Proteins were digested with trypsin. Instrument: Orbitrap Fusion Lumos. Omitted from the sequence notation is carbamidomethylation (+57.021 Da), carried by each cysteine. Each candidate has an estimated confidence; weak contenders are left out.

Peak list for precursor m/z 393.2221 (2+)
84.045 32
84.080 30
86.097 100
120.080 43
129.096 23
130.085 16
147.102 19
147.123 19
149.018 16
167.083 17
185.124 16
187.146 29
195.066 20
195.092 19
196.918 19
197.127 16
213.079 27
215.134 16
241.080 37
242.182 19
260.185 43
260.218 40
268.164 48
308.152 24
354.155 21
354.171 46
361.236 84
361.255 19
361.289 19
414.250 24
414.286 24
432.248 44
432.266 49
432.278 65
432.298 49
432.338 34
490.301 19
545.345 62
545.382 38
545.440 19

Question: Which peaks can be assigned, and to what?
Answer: 260.185 y2+; 361.236 y3+; 432.278 y4+; 545.382 y5+; 241.080 b2+; 354.171 b3+; 130.085 y1-NH3+; 242.182 y2-H2O+; 414.286 y4-H2O+; 84.045 a1+; 213.079 a2+; 84.080 imm K-NH3; 86.097 imm L/I

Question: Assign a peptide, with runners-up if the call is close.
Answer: [Gln->pyro-Glu]-QELATLK
Probability correct: 98%

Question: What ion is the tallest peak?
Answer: That's imm L/I at m/z 86.097, in other words the immonium ion of leucine or isoleucine.